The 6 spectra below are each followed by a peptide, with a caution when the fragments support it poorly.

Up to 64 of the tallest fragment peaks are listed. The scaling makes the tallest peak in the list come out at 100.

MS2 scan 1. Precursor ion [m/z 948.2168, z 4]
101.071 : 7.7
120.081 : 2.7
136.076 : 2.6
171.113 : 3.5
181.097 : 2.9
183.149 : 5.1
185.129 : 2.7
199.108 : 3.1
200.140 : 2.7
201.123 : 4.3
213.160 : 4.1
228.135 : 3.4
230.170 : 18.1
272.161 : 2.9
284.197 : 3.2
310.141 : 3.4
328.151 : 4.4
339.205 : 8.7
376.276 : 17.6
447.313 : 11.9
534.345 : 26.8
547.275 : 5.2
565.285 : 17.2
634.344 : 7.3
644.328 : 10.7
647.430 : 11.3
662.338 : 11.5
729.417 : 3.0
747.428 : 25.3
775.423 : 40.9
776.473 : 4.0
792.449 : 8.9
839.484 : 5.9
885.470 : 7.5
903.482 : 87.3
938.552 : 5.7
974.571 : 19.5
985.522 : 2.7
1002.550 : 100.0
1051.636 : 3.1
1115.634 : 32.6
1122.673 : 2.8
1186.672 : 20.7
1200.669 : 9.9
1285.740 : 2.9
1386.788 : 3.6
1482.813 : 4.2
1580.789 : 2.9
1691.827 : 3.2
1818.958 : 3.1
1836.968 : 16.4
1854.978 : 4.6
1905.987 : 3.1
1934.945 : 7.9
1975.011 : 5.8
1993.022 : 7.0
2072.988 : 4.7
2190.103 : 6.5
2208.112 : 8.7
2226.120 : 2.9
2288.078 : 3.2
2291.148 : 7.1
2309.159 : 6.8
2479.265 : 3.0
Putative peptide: (tmt)-TM(ox)SPIQVLAVTGSASS(ph)PEQGRS(ph)PEPTEISAK(tmt)
ID confidence: 0.65
Competing matches: (tmt)-TM(ox)SPIQVLAVTGS(ph)ASSPEQGRS(ph)PEPTEISAK(tmt) (prob. 0.20); (tmt)-TM(ox)SPIQVLAVTGSAS(ph)SPEQGRS(ph)PEPTEISAK(tmt) (prob. 0.10)
Localization is not certain.
Ion assignments under the best match:
101.071 : 7.7 (Imm-Q)
120.081 : 2.7 (?)
136.076 : 2.6 (?)
171.113 : 3.5 (int(AV))
181.097 : 2.9 (int(PT-H2O))
183.149 : 5.1 (?)
185.129 : 2.7 (int(LA))
199.108 : 3.1 (int(PT))
200.140 : 2.7 (int(QV-CO))
201.123 : 4.3 (int(VT))
213.160 : 4.1 (int(VL))
228.135 : 3.4 (int(QV))
230.170 : 18.1 (tag ion)
272.161 : 2.9 (int(AVT))
284.197 : 3.2 (int(VLA))
310.141 : 3.4 (int(EPT-H2O))
328.151 : 4.4 (int(EPT))
339.205 : 8.7 (int(PIQ))
376.276 : 17.6 (y1)
447.313 : 11.9 (y2)
534.345 : 26.8 (y3)
547.275 : 5.2 (b3-H2O)
565.285 : 17.2 (b3)
634.344 : 7.3 (a4)
644.328 : 10.7 (b4-H2O)
647.430 : 11.3 (y4)
662.338 : 11.5 (b4)
729.417 : 3.0 (?)
747.428 : 25.3 (a5)
775.423 : 40.9 (b5)
776.473 : 4.0 (y5)
792.449 : 8.9 (?)
839.484 : 5.9 (b6-CH4SO)
885.470 : 7.5 (b6-H2O)
903.482 : 87.3 (b6)
938.552 : 5.7 (b7-CH4SO)
974.571 : 19.5 (y7)
985.522 : 2.7 (b7-NH3)
1002.550 : 100.0 (b7)
1051.636 : 3.1 (b8-CH4SO)
1115.634 : 32.6 (b8)
1122.673 : 2.8 (b9-CH4SO)
1186.672 : 20.7 (b9)
1200.669 : 9.9 (y9)
1285.740 : 2.9 (b10)
1386.788 : 3.6 (b11)
1482.813 : 4.2 (y12-H3PO4)
1580.789 : 2.9 (y12)
1691.827 : 3.2 (y13-NH3)
1818.958 : 3.1 (?)
1836.968 : 16.4 (y15-H3PO4)
1854.978 : 4.6 (b17-H3PO4)
1905.987 : 3.1 (?)
1934.945 : 7.9 (y15)
1975.011 : 5.8 (?)
1993.022 : 7.0 (?)
2072.988 : 4.7 (?)
2190.103 : 6.5 (?)
2208.112 : 8.7 (?)
2226.120 : 2.9 (?)
2288.078 : 3.2 (?)
2291.148 : 7.1 (?)
2309.159 : 6.8 (?)
2479.265 : 3.0 (?)

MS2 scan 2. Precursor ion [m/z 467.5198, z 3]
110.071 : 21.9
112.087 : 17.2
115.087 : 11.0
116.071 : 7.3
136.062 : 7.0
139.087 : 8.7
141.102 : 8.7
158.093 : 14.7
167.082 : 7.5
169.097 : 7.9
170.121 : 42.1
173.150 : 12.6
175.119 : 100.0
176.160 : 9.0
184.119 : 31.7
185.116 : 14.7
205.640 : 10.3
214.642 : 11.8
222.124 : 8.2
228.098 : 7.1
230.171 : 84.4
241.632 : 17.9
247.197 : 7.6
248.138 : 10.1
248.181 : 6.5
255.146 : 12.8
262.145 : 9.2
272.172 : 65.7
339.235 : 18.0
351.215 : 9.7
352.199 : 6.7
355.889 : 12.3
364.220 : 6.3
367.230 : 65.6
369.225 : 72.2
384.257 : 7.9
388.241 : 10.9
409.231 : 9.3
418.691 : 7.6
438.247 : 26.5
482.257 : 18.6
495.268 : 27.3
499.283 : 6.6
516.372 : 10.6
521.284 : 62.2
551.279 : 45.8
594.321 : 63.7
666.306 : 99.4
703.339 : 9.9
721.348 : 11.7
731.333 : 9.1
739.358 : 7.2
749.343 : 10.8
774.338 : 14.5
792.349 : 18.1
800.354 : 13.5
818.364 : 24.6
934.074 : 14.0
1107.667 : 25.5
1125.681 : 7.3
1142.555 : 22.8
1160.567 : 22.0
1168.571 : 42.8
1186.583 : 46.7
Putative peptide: (tmt)-HDS(ph)DTS(ph)PPR
ID confidence: 0.70
Competing matches: (tmt)-HDSDT(ph)S(ph)PPR (prob. 0.25)
Localization is not certain.
Ion assignments under the best match:
110.071 : 21.9 (Imm-H)
112.087 : 17.2 (Imm-R-NH3)
115.087 : 11.0 (?)
116.071 : 7.3 (?)
136.062 : 7.0 (?)
139.087 : 8.7 (?)
141.102 : 8.7 (?)
158.093 : 14.7 (y1-NH3)
167.082 : 7.5 (?)
169.097 : 7.9 (?)
170.121 : 42.1 (?)
173.150 : 12.6 (?)
175.119 : 100.0 (y1)
176.160 : 9.0 (?)
184.119 : 31.7 (b1²⁺)
185.116 : 14.7 (y3²⁺)
205.640 : 10.3 (?)
214.642 : 11.8 (?)
222.124 : 8.2 (?)
228.098 : 7.1 (?)
230.171 : 84.4 (tag ion)
241.632 : 17.9 (b2²⁺)
247.197 : 7.6 (?)
248.138 : 10.1 (?)
248.181 : 6.5 (?)
255.146 : 12.8 (y2-NH3)
262.145 : 9.2 (?)
272.172 : 65.7 (y2)
339.235 : 18.0 (a1)
351.215 : 9.7 (y3-H2O)
352.199 : 6.7 (y3-NH3)
355.889 : 12.3 (?)
364.220 : 6.3 (?)
367.230 : 65.6 (b1)
369.225 : 72.2 (y3)
384.257 : 7.9 (?)
388.241 : 10.9 (?)
409.231 : 9.3 (?)
418.691 : 7.6 (?)
438.247 : 26.5 (y4-H3PO4)
482.257 : 18.6 (b2)
495.268 : 27.3 (?)
499.283 : 6.6 (?)
516.372 : 10.6 (?)
521.284 : 62.2 (?)
551.279 : 45.8 (b3-H3PO4)
594.321 : 63.7 (?)
666.306 : 99.4 (b4-H3PO4)
703.339 : 9.9 (?)
721.348 : 11.7 (?)
731.333 : 9.1 (?)
739.358 : 7.2 (?)
749.343 : 10.8 (?)
774.338 : 14.5 (?)
792.349 : 18.1 (?)
800.354 : 13.5 (?)
818.364 : 24.6 (?)
934.074 : 14.0 (?)
1107.667 : 25.5 (?)
1125.681 : 7.3 (?)
1142.555 : 22.8 (?)
1160.567 : 22.0 (?)
1168.571 : 42.8 (?)
1186.583 : 46.7 (?)

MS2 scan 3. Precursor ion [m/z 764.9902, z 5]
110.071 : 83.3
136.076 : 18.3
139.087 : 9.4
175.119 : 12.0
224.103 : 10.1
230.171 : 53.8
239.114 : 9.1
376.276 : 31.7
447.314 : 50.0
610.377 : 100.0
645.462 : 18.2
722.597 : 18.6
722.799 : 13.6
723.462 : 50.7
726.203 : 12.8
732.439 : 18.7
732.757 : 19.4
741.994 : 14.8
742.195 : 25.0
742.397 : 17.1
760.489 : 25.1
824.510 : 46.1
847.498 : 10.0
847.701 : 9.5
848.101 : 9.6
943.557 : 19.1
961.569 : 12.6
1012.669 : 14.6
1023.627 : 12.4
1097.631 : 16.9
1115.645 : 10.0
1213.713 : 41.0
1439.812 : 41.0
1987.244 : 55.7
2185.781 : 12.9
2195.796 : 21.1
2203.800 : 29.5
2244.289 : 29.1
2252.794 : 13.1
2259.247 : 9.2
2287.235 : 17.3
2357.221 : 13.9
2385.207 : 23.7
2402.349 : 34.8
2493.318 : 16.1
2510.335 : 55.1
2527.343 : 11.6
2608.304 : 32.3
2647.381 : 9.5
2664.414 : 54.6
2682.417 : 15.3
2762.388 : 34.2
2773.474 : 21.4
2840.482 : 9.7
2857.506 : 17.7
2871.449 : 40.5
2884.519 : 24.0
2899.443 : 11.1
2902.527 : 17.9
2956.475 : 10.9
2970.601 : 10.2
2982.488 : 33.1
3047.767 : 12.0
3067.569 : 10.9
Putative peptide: (tmt)-LRPTRTSSES(ph)IYSRPGSSIPGS(ph)PGHTIYAK(tmt)
ID confidence: 0.15
Competing matches: (tmt)-LRPTRTS(ph)SESIYSRPGSSIPGS(ph)PGHTIYAK(tmt) (prob. 0.10); (tmt)-LRPTRTSS(ph)ESIYSRPGSSIPGS(ph)PGHTIYAK(tmt) (prob. 0.10); (tmt)-LRPTRTSSESIYS(ph)RPGSSIPGS(ph)PGHTIYAK(tmt) (prob. 0.10)
Localization is not certain.
Ion assignments under the best match:
110.071 : 83.3 (Imm-H)
136.076 : 18.3 (Imm-Y)
139.087 : 9.4 (?)
175.119 : 12.0 (?)
224.103 : 10.1 (?)
230.171 : 53.8 (tag ion)
239.114 : 9.1 (?)
376.276 : 31.7 (y1)
447.314 : 50.0 (y2)
610.377 : 100.0 (y3)
645.462 : 18.2 (?)
722.597 : 18.6 (?)
722.799 : 13.6 (?)
723.462 : 50.7 (y4)
726.203 : 12.8 (?)
732.439 : 18.7 (?)
732.757 : 19.4 (?)
741.994 : 14.8 (?)
742.195 : 25.0 (?)
742.397 : 17.1 (?)
760.489 : 25.1 (?)
824.510 : 46.1 (y5)
847.498 : 10.0 (?)
847.701 : 9.5 (?)
848.101 : 9.6 (?)
943.557 : 19.1 (y6-H2O)
961.569 : 12.6 (y6)
1012.669 : 14.6 (?)
1023.627 : 12.4 (b7-H2O)
1097.631 : 16.9 (y8-H2O)
1115.645 : 10.0 (y8)
1213.713 : 41.0 (?)
1439.812 : 41.0 (b11-H3PO4)
1987.244 : 55.7 (?)
2185.781 : 12.9 (?)
2195.796 : 21.1 (?)
2203.800 : 29.5 (?)
2244.289 : 29.1 (?)
2252.794 : 13.1 (?)
2259.247 : 9.2 (?)
2287.235 : 17.3 (b19-H3PO4)
2357.221 : 13.9 (a19)
2385.207 : 23.7 (b19)
2402.349 : 34.8 (?)
2493.318 : 16.1 (?)
2510.335 : 55.1 (?)
2527.343 : 11.6 (?)
2608.304 : 32.3 (b22-H3PO4)
2647.381 : 9.5 (?)
2664.414 : 54.6 (?)
2682.417 : 15.3 (?)
2762.388 : 34.2 (b24-H3PO4)
2773.474 : 21.4 (?)
2840.482 : 9.7 (?)
2857.506 : 17.7 (?)
2871.449 : 40.5 (?)
2884.519 : 24.0 (?)
2899.443 : 11.1 (b25-H3PO4)
2902.527 : 17.9 (?)
2956.475 : 10.9 (?)
2970.601 : 10.2 (?)
2982.488 : 33.1 (?)
3047.767 : 12.0 (?)
3067.569 : 10.9 (?)

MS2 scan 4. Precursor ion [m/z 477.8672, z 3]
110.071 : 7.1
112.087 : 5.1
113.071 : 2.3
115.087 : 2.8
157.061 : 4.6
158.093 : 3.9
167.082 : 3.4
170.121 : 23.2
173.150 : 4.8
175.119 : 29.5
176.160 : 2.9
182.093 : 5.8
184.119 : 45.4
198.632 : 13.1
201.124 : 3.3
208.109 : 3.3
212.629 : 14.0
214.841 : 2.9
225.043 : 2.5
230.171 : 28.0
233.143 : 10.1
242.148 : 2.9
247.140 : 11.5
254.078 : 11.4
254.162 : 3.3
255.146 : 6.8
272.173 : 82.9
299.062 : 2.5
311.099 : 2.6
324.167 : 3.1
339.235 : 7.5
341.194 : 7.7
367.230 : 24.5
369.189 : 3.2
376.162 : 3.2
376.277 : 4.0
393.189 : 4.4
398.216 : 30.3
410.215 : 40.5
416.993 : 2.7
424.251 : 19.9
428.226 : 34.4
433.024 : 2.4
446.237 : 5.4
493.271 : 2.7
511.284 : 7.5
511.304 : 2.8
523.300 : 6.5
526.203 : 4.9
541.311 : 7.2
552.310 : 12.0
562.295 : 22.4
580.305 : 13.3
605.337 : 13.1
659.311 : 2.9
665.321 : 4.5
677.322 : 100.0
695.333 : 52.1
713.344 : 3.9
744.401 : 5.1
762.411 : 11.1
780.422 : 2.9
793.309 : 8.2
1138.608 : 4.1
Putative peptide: (tmt)-HGSS(ph)DISS(ph)PR
ID confidence: 0.65
Competing matches: (tmt)-HGS(ph)SDISS(ph)PR (prob. 0.30)
Localization is not certain.
Ion assignments under the best match:
110.071 : 7.1 (Imm-H)
112.087 : 5.1 (Imm-R-NH3)
113.071 : 2.3 (?)
115.087 : 2.8 (?)
157.061 : 4.6 (?)
158.093 : 3.9 (y1-NH3)
167.082 : 3.4 (?)
170.121 : 23.2 (?)
173.150 : 4.8 (?)
175.119 : 29.5 (y1)
176.160 : 2.9 (?)
182.093 : 5.8 (?)
184.119 : 45.4 (b1²⁺)
198.632 : 13.1 (?)
201.124 : 3.3 (int(IS))
208.109 : 3.3 (?)
212.629 : 14.0 (b2²⁺)
214.841 : 2.9 (?)
225.043 : 2.5 (?)
230.171 : 28.0 (tag ion)
233.143 : 10.1 (?)
242.148 : 2.9 (?)
247.140 : 11.5 (b3-H2O²⁺)
254.078 : 11.4 (?)
254.162 : 3.3 (y2-H2O)
255.146 : 6.8 (y2-NH3)
272.173 : 82.9 (y2)
299.062 : 2.5 (?)
311.099 : 2.6 (?)
324.167 : 3.1 (?)
339.235 : 7.5 (a1)
341.194 : 7.7 (y3-H3PO4)
367.230 : 24.5 (b1)
369.189 : 3.2 (?)
376.162 : 3.2 (?)
376.277 : 4.0 (?)
393.189 : 4.4 (?)
398.216 : 30.3 (?)
410.215 : 40.5 (?)
416.993 : 2.7 (?)
424.251 : 19.9 (b2)
428.226 : 34.4 (y4-H3PO4)
433.024 : 2.4 (?)
446.237 : 5.4 (?)
493.271 : 2.7 (b3-H2O)
511.284 : 7.5 (b3)
511.304 : 2.8 (?)
523.300 : 6.5 (?)
526.203 : 4.9 (y4)
541.311 : 7.2 (y5-H3PO4)
552.310 : 12.0 (?)
562.295 : 22.4 (?)
580.305 : 13.3 (b4-H3PO4)
605.337 : 13.1 (?)
659.311 : 2.9 (?)
665.321 : 4.5 (?)
677.322 : 100.0 (?)
695.333 : 52.1 (b5-H3PO4)
713.344 : 3.9 (?)
744.401 : 5.1 (?)
762.411 : 11.1 (?)
780.422 : 2.9 (?)
793.309 : 8.2 (b5)
1138.608 : 4.1 (?)

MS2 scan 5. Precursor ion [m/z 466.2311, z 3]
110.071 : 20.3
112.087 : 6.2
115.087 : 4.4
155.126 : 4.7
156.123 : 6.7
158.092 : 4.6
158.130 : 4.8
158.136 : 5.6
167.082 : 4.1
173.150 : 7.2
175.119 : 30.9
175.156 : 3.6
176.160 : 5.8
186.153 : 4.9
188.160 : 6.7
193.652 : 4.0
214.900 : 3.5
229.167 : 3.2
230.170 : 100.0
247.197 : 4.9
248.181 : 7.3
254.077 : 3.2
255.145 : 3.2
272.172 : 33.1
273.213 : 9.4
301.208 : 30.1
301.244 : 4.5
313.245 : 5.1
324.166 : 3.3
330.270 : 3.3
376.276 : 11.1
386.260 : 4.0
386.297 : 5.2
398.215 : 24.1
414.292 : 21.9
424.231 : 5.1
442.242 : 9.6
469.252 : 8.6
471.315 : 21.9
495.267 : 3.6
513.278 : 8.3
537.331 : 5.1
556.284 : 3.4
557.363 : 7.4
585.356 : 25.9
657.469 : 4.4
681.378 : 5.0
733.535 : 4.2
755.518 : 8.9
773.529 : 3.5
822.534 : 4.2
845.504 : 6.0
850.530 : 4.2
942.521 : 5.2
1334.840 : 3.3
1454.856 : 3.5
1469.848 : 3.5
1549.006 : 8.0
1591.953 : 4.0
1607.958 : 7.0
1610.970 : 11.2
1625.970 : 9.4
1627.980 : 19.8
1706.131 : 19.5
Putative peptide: (tmt)-AIGNNSATS(ph)PR
ID confidence: 0.85
Competing matches: (tmt)-AIGNNSAT(ph)SPR (prob. 0.10)
Localization is not certain.
Formula: C51[13C]4H95N17[15N]O22P
Share of listed intensity explained: 50%
Ion assignments under the best match:
110.071 : 20.3 (?)
112.087 : 6.2 (Imm-R-NH3)
115.087 : 4.4 (?)
155.126 : 4.7 (?)
156.123 : 6.7 (?)
158.092 : 4.6 (y1-NH3)
158.130 : 4.8 (?)
158.136 : 5.6 (?)
167.082 : 4.1 (?)
173.150 : 7.2 (?)
175.119 : 30.9 (y1)
175.156 : 3.6 (?)
176.160 : 5.8 (?)
186.153 : 4.9 (?)
188.160 : 6.7 (?)
193.652 : 4.0 (?)
214.900 : 3.5 (?)
229.167 : 3.2 (?)
230.170 : 100.0 (tag ion)
247.197 : 4.9 (?)
248.181 : 7.3 (?)
254.077 : 3.2 (?)
255.145 : 3.2 (y2-NH3)
272.172 : 33.1 (y2)
273.213 : 9.4 (a1)
301.208 : 30.1 (b1)
301.244 : 4.5 (?)
313.245 : 5.1 (?)
324.166 : 3.3 (?)
330.270 : 3.3 (?)
376.276 : 11.1 (?)
386.260 : 4.0 (?)
386.297 : 5.2 (a2)
398.215 : 24.1 (?)
414.292 : 21.9 (b2)
424.231 : 5.1 (?)
442.242 : 9.6 (y4-H3PO4)
469.252 : 8.6 (?)
471.315 : 21.9 (b3)
495.267 : 3.6 (?)
513.278 : 8.3 (y5-H3PO4)
537.331 : 5.1 (?)
556.284 : 3.4 (?)
557.363 : 7.4 (a4)
585.356 : 25.9 (b4)
657.469 : 4.4 (?)
681.378 : 5.0 (?)
733.535 : 4.2 (?)
755.518 : 8.9 (?)
773.529 : 3.5 (?)
822.534 : 4.2 (?)
845.504 : 6.0 (?)
850.530 : 4.2 (?)
942.521 : 5.2 (?)
1334.840 : 3.3 (?)
1454.856 : 3.5 (?)
1469.848 : 3.5 (?)
1549.006 : 8.0 (?)
1591.953 : 4.0 (?)
1607.958 : 7.0 (?)
1610.970 : 11.2 (?)
1625.970 : 9.4 (?)
1627.980 : 19.8 (?)
1706.131 : 19.5 (?)

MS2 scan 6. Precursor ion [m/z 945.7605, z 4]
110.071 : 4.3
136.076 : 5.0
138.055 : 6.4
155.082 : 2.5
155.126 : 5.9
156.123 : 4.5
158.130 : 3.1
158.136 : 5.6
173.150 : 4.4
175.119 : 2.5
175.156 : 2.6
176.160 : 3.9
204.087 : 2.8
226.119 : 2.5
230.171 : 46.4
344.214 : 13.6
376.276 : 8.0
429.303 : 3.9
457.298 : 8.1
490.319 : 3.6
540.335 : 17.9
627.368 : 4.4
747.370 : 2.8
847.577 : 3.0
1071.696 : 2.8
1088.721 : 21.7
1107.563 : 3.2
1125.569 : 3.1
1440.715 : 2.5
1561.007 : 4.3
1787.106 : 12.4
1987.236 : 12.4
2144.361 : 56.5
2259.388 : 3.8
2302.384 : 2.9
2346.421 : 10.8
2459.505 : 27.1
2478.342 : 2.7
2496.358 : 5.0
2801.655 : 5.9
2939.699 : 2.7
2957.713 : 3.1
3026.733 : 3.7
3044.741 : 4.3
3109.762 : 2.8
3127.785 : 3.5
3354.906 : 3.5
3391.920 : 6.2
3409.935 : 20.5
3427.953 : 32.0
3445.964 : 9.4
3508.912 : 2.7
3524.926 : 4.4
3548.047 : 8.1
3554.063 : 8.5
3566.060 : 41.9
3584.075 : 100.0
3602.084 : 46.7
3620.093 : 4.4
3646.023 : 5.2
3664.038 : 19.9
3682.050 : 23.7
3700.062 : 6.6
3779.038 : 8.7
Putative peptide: (tmt)-NLT(ph)SSS(ph)LNDISDK(tmt)PEK(tmt)DQLK(tmt)NK(tmt)
ID confidence: 0.40
Competing matches: (tmt)-NLT(ph)SS(ph)SLNDISDK(tmt)PEK(tmt)DQLK(tmt)NK(tmt) (prob. 0.40); (tmt)-NLTS(ph)S(ph)SLNDISDK(tmt)PEK(tmt)DQLK(tmt)NK(tmt) (prob. 0.05); (tmt)-NLTS(ph)SS(ph)LNDISDK(tmt)PEK(tmt)DQLK(tmt)NK(tmt) (prob. 0.05)
Localization is not certain.
Ion assignments under the best match:
110.071 : 4.3 (?)
136.076 : 5.0 (?)
138.055 : 6.4 (?)
155.082 : 2.5 (?)
155.126 : 5.9 (?)
156.123 : 4.5 (?)
158.130 : 3.1 (?)
158.136 : 5.6 (?)
173.150 : 4.4 (?)
175.119 : 2.5 (?)
175.156 : 2.6 (?)
176.160 : 3.9 (?)
204.087 : 2.8 (?)
226.119 : 2.5 (?)
230.171 : 46.4 (tag ion)
344.214 : 13.6 (b1)
376.276 : 8.0 (y1)
429.303 : 3.9 (a2)
457.298 : 8.1 (b2)
490.319 : 3.6 (y2)
540.335 : 17.9 (b3-H3PO4)
627.368 : 4.4 (b4-H3PO4)
747.370 : 2.8 (?)
847.577 : 3.0 (y3)
1071.696 : 2.8 (y5-NH3)
1088.721 : 21.7 (y5)
1107.563 : 3.2 (?)
1125.569 : 3.1 (?)
1440.715 : 2.5 (?)
1561.007 : 4.3 (y7)
1787.106 : 12.4 (y9)
1987.236 : 12.4 (?)
2144.361 : 56.5 (y10)
2259.388 : 3.8 (y11)
2302.384 : 2.9 (?)
2346.421 : 10.8 (y12)
2459.505 : 27.1 (y13)
2478.342 : 2.7 (?)
2496.358 : 5.0 (?)
2801.655 : 5.9 (y16)
2939.699 : 2.7 (?)
2957.713 : 3.1 (y18-H3PO4)
3026.733 : 3.7 (?)
3044.741 : 4.3 (y19-H3PO4)
3109.762 : 2.8 (?)
3127.785 : 3.5 (?)
3354.906 : 3.5 (?)
3391.920 : 6.2 (?)
3409.935 : 20.5 (?)
3427.953 : 32.0 (?)
3445.964 : 9.4 (?)
3508.912 : 2.7 (?)
3524.926 : 4.4 (?)
3548.047 : 8.1 (?)
3554.063 : 8.5 (?)
3566.060 : 41.9 (?)
3584.075 : 100.0 (?)
3602.084 : 46.7 (?)
3620.093 : 4.4 (?)
3646.023 : 5.2 (?)
3664.038 : 19.9 (?)
3682.050 : 23.7 (?)
3700.062 : 6.6 (?)
3779.038 : 8.7 (?)

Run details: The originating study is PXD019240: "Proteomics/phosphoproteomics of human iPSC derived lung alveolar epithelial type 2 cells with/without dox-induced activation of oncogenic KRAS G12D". Organism: Homo sapiens. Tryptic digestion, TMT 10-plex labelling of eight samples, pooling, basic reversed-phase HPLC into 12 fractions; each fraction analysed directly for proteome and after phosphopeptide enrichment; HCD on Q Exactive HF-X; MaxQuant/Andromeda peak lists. Cleaved with trypsin. The data come from Q Exactive HF-X. Where isotope peaks gave a fragment's charge, it was converted to its singly charged m/z.